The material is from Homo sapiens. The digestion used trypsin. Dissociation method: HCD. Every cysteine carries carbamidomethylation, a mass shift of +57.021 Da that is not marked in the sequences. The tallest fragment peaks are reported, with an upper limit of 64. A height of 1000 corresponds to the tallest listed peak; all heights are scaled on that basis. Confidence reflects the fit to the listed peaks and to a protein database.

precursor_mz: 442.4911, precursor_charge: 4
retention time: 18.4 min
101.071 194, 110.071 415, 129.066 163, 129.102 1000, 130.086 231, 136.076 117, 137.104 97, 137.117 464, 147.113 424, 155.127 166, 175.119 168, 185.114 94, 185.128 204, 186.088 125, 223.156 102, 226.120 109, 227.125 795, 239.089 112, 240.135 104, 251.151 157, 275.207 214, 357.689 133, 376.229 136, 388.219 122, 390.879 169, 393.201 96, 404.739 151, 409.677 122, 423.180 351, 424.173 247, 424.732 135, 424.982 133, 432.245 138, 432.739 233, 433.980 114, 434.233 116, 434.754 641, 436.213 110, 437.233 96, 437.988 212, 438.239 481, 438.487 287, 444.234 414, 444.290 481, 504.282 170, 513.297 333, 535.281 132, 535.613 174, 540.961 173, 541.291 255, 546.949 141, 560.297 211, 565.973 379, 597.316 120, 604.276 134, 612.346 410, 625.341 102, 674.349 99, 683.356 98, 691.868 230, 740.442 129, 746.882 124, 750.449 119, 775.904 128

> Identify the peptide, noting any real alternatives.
{"AGQKGYHHRTEINKK": "85%", "AGQKGYHHRTELNKK": "15%"}
Mass alone cannot separate the I and L versions.

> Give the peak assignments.
- y1-H2O, 129.102
- precursor-NH3^4+, 438.239
- y1, 147.113
- H immonium, 110.071
- y14^3+, 565.973
- y8^2+, 513.297
- precursor-NH3^4+ M+1, 438.487
- y1-NH3, 130.086
- y11^2+, 691.868
- y2, 275.207
- precursor-H2O^4+, 437.988
- a2, 101.071
- y12^3+, 504.282
- b2, 129.066
- y14^4+, 424.732
- y14^4+ M+1, 424.982
- y9^3+, 388.219
- Y immonium, 136.076
- y11-NH3^2+, 683.356